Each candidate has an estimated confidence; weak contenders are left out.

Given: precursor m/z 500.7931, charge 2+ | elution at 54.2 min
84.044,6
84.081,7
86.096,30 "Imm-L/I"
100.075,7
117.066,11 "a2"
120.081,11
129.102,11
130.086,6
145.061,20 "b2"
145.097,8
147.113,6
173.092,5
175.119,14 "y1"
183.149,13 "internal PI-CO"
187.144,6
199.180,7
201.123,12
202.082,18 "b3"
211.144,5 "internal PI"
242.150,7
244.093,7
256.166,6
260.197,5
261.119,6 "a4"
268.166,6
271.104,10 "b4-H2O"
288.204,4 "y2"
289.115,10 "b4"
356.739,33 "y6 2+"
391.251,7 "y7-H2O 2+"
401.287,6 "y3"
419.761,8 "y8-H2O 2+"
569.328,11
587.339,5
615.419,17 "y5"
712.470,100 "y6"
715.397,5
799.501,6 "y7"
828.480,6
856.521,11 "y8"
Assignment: SGGSPITLIR [99%]
Modified residues: none
Elemental formula: C43H77N13O14
Calculated monoisotopic mass: 999.5713 Da
Error: +0.4 ppm
Matched intensity: 69%
Backbone bonds with an ion: 7 of 9
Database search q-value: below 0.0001
Protein: Inactive shikimate kinase like 2 (KIW84_024015, A0A9D5BBV2)
Taxon: Pisum sativum
Order taken from the database: S1-G2, I6-T7

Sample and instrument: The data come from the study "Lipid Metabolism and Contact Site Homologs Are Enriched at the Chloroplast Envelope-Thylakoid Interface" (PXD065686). Sample origin: Lathyrus oleraceus. For digestion, trypsin was used. The peptides were measured on Orbitrap Eclipse.